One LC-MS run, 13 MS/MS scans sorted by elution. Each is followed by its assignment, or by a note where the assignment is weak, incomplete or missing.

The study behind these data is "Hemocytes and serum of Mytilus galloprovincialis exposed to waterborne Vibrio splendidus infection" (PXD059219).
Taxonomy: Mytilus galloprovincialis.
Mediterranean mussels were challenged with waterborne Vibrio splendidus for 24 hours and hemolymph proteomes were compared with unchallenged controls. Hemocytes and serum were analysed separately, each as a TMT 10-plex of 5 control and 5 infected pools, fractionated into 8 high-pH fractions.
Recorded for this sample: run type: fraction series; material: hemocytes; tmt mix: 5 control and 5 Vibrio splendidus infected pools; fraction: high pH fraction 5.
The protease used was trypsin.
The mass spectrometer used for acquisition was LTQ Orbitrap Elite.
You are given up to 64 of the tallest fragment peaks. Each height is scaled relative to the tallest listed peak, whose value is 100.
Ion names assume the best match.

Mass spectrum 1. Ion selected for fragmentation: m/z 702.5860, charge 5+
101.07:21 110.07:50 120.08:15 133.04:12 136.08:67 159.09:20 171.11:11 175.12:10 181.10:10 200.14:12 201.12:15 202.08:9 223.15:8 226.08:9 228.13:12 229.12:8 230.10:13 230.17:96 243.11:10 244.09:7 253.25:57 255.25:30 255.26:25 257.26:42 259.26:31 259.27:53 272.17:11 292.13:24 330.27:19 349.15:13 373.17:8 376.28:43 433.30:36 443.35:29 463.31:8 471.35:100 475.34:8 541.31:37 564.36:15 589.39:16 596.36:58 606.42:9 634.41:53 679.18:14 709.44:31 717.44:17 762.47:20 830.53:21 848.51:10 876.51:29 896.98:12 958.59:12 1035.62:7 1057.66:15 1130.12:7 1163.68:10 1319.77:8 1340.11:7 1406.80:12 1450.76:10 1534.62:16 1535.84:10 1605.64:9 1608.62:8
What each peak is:
mz,ion
175.12,y1+
272.17,y2+
541.31,y5+
1035.62,y7+
1163.68,y8+
1319.77,y10+
1406.80,y11+
1535.84,y12+
471.35,b2+
634.41,b3+
762.47,b4+
876.51,b5+
330.27,a1+
443.35,a2+
606.42,a3+
848.51,a5+
373.17,internal-DGSL
101.07,imm. Q
110.07,imm. H
136.08,imm. Y
230.17,cleaved tag
Call: K[+229.1629]IYQNIQDGSLDLNAAESGVQHK[+229.1629]PATPR, probability 0.80; alternatively [+229.1629]-KIYQNIQDGSLDLNAAESGVQHK[+229.1629]PATPR, probability 0.10
The site of the modification is ambiguous.
Observed mass: 3507.894 Da

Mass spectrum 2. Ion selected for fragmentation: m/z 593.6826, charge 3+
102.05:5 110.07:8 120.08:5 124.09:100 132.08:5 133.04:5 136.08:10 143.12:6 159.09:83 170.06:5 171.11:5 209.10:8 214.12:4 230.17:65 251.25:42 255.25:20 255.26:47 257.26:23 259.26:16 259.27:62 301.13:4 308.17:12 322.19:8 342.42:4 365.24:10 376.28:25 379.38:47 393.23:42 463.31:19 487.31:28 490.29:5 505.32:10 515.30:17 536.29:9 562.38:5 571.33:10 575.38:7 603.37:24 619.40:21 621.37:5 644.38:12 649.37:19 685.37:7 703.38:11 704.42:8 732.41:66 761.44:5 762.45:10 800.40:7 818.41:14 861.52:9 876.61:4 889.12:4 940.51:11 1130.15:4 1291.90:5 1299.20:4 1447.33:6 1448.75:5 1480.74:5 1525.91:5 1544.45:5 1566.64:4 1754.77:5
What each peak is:
mz,ion
376.28,y1+
463.31,y2+
562.38,y3+
619.40,y4+
171.11,b2+
308.17,b3+
536.29,b5+
649.37,b6+
762.45,b7+
861.52,b8+
143.12,a2+
621.37,a6+
110.07,imm. H
230.17,cleaved tag
Call: IGHIDLLVNNAGVSK[+229.1629], probability 0.90
Precursor error: +0.4 ppm | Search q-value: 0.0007 | Observed mass: 1778.026 Da | Order not fixed by the main ion series: I1-G2, I4-D5, N9-A11

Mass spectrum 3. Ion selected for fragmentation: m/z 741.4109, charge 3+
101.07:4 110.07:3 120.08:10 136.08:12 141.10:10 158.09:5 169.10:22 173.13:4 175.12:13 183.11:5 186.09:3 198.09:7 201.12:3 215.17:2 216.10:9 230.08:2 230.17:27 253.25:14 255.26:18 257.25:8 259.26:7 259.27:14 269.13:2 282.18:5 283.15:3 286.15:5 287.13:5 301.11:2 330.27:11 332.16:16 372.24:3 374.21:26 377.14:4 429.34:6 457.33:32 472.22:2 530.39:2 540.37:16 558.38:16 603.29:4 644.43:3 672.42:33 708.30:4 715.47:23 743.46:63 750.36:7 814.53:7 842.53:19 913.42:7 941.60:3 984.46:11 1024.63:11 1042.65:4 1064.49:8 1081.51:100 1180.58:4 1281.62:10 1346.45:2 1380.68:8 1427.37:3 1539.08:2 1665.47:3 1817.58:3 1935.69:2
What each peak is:
mz,ion
175.12,y1+
374.21,y3+
603.29,y5+
750.36,y6+
913.42,y7+
984.46,y8+
1081.51,y9+
1180.58,y10+
1281.62,y11+
1380.68,y12+
457.33,b2+
558.38,b3+
672.42,b4+
743.46,b5+
372.24,b5++
842.53,b6+
941.60,b7+
1042.65,b8+
158.09,y1-NH3+
286.15,y2-NH3+
472.22,y4-NH3+
1064.49,y9-NH3+
540.37,b3-H2O+
1024.63,b8-H2O+
330.27,a1+
429.34,a2+
530.39,a3+
644.43,a4+
715.47,a5+
814.53,a6+
141.10,internal-PA-CO
169.10,internal-PA
173.13,internal-VT-CO
183.11,internal-VT-H2O
186.09,internal-NA
198.09,internal-TN-H2O
201.12,internal-VT
216.10,internal-TN
230.08,internal-ND
269.13,internal-TNA-H2O
287.13,internal-TNA
301.11,internal-NDA
332.16,internal-PAY
377.14,internal-FND
708.30,internal-PAYFND
101.07,imm. Q
120.08,imm. F
136.08,imm. Y
230.17,cleaved tag
Call: K[+229.1629]VTNAVVTVPAYFNDAQR, probability 0.90; alternatively [+229.1629]-KVTNAVVTVPAYFNDAQR, probability 0.10
The site of the modification is ambiguous.
Precursor error: +2.3 ppm | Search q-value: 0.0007 | Observed mass: 2221.211 Da | Order not fixed by the main ion series: K1-V2, N14-D15, A16-Q17

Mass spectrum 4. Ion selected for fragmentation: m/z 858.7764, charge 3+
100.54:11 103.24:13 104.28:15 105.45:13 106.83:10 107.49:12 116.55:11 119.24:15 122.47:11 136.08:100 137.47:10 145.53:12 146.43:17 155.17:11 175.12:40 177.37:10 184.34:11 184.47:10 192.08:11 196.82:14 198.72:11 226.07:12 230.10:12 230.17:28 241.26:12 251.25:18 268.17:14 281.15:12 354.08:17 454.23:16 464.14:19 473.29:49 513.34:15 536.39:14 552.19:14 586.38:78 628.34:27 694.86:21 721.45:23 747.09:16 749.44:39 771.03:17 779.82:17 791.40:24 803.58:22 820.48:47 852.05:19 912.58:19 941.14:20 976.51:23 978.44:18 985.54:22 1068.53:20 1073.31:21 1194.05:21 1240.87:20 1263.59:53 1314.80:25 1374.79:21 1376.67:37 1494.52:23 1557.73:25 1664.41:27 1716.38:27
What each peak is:
mz,ion
175.12,y1+
628.34,y6+
791.40,y7+
473.29,b2+
586.38,b3+
749.44,b4+
820.48,b5+
1263.59,y13-CH4SO+
721.45,a4+
268.17,internal-PGI
454.23,internal-PGIAD
136.08,imm. Y
230.17,cleaved tag
Call: K[+229.1629]DLYANTVLSGGSTM[+15.9949]YPGIADR, probability 0.70; alternatively other, probability 0.30
Observed mass: 2573.307 Da

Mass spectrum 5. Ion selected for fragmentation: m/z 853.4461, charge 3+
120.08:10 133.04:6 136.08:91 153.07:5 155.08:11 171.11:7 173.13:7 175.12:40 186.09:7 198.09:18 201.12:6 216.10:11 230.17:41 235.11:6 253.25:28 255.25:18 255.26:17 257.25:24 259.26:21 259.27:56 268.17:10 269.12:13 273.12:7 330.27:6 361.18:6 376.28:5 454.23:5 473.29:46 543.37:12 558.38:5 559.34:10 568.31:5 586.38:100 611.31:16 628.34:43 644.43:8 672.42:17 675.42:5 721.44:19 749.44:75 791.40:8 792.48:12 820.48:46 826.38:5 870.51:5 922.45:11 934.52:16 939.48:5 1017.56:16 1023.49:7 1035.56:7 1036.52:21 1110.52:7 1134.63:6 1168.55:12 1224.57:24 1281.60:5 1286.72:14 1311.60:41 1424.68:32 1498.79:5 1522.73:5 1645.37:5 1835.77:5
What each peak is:
mz,ion
175.12,y1+
361.18,y3+
628.34,y6+
791.40,y7+
922.45,y8+
1023.49,y9+
1110.52,y10+
1224.57,y12+
1311.60,y13+
1424.68,y14+
473.29,b2+
586.38,b3+
749.44,b4+
820.48,b5+
934.52,b6+
1035.56,b7+
1134.63,b8+
273.12,y2-NH3+
611.31,y6-NH3+
1017.56,b7-H2O+
330.27,a1+
558.38,a3+
721.44,a4+
792.48,a5+
155.08,internal-PG
171.11,internal-GI
173.13,internal-TV-CO
186.09,internal-AN
198.09,internal-NT-H2O
201.12,internal-TV
216.10,internal-NT
235.11,internal-YA
268.17,internal-PGI
454.23,internal-PGIAD
136.08,imm. Y
230.17,cleaved tag
Call: K[+229.1629]DLYANTVLSGGSTMYPGIADR, probability 0.95
Precursor error: +4.5 ppm | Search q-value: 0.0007 | Observed mass: 2557.316 Da | Order not fixed by the main ion series: K1-D2, P17-I19, A20-D21

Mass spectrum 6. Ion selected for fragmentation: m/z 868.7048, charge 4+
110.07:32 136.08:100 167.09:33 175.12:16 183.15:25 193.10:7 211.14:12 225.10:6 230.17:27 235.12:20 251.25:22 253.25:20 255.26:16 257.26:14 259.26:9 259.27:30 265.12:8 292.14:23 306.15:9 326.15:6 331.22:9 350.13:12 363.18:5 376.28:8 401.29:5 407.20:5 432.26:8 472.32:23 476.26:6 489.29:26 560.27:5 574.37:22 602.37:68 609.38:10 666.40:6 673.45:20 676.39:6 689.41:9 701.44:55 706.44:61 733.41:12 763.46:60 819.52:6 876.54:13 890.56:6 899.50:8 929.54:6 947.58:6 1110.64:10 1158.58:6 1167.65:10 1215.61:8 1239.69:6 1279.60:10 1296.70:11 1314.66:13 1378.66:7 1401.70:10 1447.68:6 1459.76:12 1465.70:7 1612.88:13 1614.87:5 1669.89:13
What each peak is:
mz,ion
175.12,y1+
401.29,y3+
472.32,y4+
666.40,y5+
763.46,y6+
876.54,y7+
947.58,y8+
1110.64,y9+
1167.65,y10+
1296.70,y11+
1459.76,y12+
1669.89,y14+
331.22,b1+
432.26,b2+
489.29,b3+
602.37,b4+
701.44,b5+
1279.60,b11+
1378.66,b12+
1465.70,b13+
899.50,b7-CH4SO+
1158.58,b10-CH4SO+
1215.61,b11-CH4SO+
1314.66,b12-CH4SO+
1401.70,b13-CH4SO+
1447.68,b13-H2O+
574.37,a4+
673.45,a5+
183.15,internal-PI-CO
211.14,internal-PI
225.10,internal-SH
292.14,internal-PH[+57.0215]
326.15,internal-SHT
350.13,internal-YEG
363.18,internal-PH[+57.0215]A
476.26,internal-ALPH[+57.0215]
560.27,internal-PIYEG
110.07,imm. H
136.08,imm. Y
230.17,cleaved tag
Call: [+229.1629]-TTGIVM[+15.9949]DSGDGVSHTVPIYEGYALPH[+57.0215]AILR, probability 0.35; alternatively [+229.1629]-TTGIVM[+15.9949]DSGDGVSHTVPIYE[+57.0215]GYALPHAILR, probability 0.05; alternatively other, probability 0.60
The site of the modification is ambiguous.
Observed mass: 3470.790 Da

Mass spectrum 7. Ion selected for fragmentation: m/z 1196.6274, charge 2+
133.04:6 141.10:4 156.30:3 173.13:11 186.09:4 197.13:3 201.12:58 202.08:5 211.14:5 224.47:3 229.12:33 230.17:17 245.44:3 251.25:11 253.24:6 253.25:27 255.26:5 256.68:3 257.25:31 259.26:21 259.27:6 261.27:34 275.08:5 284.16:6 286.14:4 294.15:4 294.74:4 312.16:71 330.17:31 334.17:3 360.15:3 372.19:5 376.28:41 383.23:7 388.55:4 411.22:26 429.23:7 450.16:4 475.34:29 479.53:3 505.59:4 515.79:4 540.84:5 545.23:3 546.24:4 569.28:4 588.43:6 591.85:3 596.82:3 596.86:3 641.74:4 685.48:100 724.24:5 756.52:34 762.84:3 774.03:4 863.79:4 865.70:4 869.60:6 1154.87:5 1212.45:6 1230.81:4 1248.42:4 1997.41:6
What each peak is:
mz,ion
376.28,y1+
475.34,y2+
588.43,y3+
685.48,y4+
756.52,y5+
869.60,y6+
229.12,b2+
330.17,b3+
429.23,b4+
312.16,b3-H2O+
411.22,b4-H2O+
201.12,a2+
186.09,internal-NA
202.08,internal-SN
211.14,internal-PL
275.08,internal-NC[+57.0215]
360.15,internal-SNAS
372.19,internal-VSNA
450.16,internal-SC[+57.0215]TT
133.04,imm. C(cam)
230.17,cleaved tag
Call: DLTVVSNASC[+57.0215]TTNC[+57.0215]LAPLVK[+229.1629], probability 0.90
Precursor error: +2.6 ppm | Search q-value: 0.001 | Observed mass: 2391.240 Da | Order not fixed by the main ion series: D1-L2, V5-C14

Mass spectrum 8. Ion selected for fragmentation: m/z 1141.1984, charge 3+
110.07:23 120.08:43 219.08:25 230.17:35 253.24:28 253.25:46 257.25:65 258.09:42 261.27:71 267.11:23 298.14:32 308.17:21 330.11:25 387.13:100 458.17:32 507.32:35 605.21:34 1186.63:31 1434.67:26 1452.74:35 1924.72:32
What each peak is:
mz,ion
507.32,y2+
1186.63,y8+
1452.74,y10+
258.09,b2+
387.13,b3+
458.17,b4+
605.21,b5+
219.08,internal-AM[+15.9949]
267.11,internal-HE
298.14,internal-PEA
308.17,internal-GLH
110.07,imm. H
120.08,imm. F
230.17,cleaved tag
Call: C[+57.0215]PEAM[+15.9949]FQPSFLGMESAGLHETTYNSIMK[+229.1629], probability 0.80; alternatively C[+57.0215]PEAMFQPSFLGM[+15.9949]ESAGLHETTYNSIMK[+229.1629], probability 0.10
The site of the modification is ambiguous.
Observed mass: 3420.573 Da

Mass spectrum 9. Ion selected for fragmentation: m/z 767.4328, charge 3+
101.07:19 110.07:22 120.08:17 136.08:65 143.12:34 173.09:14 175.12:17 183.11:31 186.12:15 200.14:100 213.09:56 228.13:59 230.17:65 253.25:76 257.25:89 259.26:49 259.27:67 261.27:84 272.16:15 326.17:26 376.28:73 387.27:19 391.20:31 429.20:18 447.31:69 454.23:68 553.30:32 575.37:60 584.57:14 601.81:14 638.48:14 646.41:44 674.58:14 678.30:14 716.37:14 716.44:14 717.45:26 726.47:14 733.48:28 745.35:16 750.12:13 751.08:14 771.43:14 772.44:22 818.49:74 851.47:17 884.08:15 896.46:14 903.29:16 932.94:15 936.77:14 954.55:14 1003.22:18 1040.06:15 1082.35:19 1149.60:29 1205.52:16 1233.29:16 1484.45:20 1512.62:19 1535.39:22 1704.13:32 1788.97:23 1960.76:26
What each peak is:
mz,ion
376.28,y1+
447.31,y2+
575.37,y3+
646.41,y4+
717.45,y5+
818.49,y6+
228.13,b2+
391.20,b3+
200.14,a2+
272.16,internal-VTA
326.17,internal-PDL
454.23,internal-PDLQ
553.30,internal-PDLQV
101.07,imm. Q
136.08,imm. Y
230.17,cleaved tag
Call: NLYPDLQVIGGNVVTAAQAK[+229.1629], probability 0.90
Precursor error: +1.2 ppm | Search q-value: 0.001 | Observed mass: 2299.277 Da | Order not fixed by the main ion series: N1-L2, P4-V14

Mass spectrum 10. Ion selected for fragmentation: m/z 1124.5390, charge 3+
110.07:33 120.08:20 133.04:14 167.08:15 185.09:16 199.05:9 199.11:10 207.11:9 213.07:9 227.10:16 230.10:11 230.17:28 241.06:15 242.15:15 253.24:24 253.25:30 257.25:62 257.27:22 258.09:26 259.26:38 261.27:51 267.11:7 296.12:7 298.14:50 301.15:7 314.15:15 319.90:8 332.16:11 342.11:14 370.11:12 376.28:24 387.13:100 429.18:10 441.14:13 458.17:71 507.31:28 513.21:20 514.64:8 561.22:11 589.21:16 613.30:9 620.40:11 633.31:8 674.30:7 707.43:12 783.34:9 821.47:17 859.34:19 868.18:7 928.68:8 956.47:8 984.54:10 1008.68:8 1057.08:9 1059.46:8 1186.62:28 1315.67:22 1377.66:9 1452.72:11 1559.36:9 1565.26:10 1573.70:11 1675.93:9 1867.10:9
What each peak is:
mz,ion
376.28,y1+
507.31,y2+
620.40,y3+
707.43,y4+
821.47,y5+
984.54,y6+
1186.62,y8+
1315.67,y9+
1452.72,y10+
258.09,b2+
387.13,b3+
458.17,b4+
589.21,b5+
1573.70,b14-H2O+
133.04,a1+
230.10,a2+
561.22,a5+
242.15,internal-AGL
298.14,internal-PEA
314.15,internal-PSF-H2O
332.16,internal-PSF
429.18,internal-PEAM
633.31,internal-PSFLGM
110.07,imm. H
120.08,imm. F
230.17,cleaved tag
Call: C[+57.0215]PEAMLQPSFLGMESAGLHETTYNSIMK[+229.1629], probability 0.90
Precursor error: +1.3 ppm | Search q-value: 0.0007 | Observed mass: 3370.595 Da | Order not fixed by the main ion series: C1-P2, L6-L18

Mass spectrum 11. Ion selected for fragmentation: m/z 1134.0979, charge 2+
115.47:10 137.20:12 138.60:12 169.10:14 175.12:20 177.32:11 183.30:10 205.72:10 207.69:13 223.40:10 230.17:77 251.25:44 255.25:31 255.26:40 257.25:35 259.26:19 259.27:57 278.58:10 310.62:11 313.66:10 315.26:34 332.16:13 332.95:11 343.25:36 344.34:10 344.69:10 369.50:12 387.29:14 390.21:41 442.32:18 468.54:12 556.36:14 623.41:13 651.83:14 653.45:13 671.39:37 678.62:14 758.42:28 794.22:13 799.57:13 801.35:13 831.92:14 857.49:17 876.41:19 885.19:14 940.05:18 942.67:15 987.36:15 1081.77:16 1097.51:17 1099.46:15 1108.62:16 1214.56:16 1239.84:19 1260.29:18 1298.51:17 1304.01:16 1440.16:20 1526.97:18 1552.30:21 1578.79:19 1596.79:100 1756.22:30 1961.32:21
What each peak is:
mz,ion
175.12,y1+
390.21,y3+
1097.51,y9+
1596.79,y14+
343.25,b1+
442.32,b2+
556.36,b3+
671.39,b4+
758.42,b5+
857.49,b6+
1578.79,y14-H2O+
315.26,a1+
332.16,internal-PAY
230.17,cleaved tag
Call: [+229.1629]-LVNN[+0.9840]SVITVPAYFNDSQR, probability 0.99
Precursor error: +0.7 ppm | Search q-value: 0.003 | Observed mass: 2266.181 Da | Order not fixed by the main ion series: I7-V9, P10-D15, S16-Q17

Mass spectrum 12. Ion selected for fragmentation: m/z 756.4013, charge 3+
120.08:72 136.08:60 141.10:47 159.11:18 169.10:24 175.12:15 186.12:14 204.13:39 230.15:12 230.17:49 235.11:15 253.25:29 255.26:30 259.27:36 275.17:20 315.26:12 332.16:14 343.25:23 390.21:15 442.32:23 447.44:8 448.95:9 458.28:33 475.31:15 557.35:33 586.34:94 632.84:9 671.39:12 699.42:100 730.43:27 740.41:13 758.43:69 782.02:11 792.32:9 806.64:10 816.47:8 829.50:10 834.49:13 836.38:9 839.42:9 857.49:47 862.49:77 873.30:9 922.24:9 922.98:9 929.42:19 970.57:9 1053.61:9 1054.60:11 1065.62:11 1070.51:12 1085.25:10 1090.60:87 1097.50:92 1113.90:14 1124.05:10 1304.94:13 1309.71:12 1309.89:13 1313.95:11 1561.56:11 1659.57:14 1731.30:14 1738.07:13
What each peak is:
mz,ion
175.12,y1+
390.21,y3+
929.42,y7+
1097.50,y9+
343.25,b1+
442.32,b2+
557.35,b3+
671.39,b4+
758.43,b5+
857.49,b6+
970.57,b7+
740.41,b5-H2O+
1053.61,b8-H2O+
1054.60,b8-NH3+
315.26,a1+
730.43,a5+
829.50,a6+
332.16,internal-PAY
120.08,imm. F
136.08,imm. Y
230.17,cleaved tag
Call: [+229.1629]-LVN[+0.9840]NSVITVPAYFNDSQR, probability 0.95
Precursor error: +1.1 ppm | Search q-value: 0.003 | Observed mass: 2266.182 Da | Order not fixed by the main ion series: T8-V9, P10-A11, Y12-D15, S16-Q17

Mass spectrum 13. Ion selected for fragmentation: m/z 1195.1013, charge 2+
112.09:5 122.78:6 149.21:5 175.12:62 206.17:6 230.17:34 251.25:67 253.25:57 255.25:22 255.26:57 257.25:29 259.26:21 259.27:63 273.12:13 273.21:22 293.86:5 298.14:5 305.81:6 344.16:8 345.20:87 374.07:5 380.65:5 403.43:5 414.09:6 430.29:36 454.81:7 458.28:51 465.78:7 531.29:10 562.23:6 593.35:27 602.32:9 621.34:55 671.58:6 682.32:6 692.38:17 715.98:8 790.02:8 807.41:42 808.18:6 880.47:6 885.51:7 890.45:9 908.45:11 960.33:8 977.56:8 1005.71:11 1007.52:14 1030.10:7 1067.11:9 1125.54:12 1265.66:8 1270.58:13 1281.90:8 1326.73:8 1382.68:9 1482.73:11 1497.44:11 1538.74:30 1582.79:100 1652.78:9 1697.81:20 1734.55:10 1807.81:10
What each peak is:
mz,ion
175.12,y1+
531.29,y5+
602.32,y6+
1125.54,y11+
1382.68,y14+
1582.79,y16+
1697.81,y17+
345.20,b1+
458.28,b2+
621.34,b3+
692.38,b4+
807.41,b5+
908.45,b6+
1007.52,b7+
273.12,y2-NH3+
344.16,y3-NH3+
890.45,b6-H2O+
430.29,a2+
593.35,a3+
880.47,a6+
112.09,imm. R-NH3
230.17,cleaved tag
Call: [+229.1629]-DLYAN[+0.9840]TVLSGGSTMFAGIADR, probability 0.99
Precursor error: +1.9 ppm | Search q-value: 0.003 | Observed mass: 2388.188 Da | Order not fixed by the main ion series: L8-G10, G11-F15, G17-D20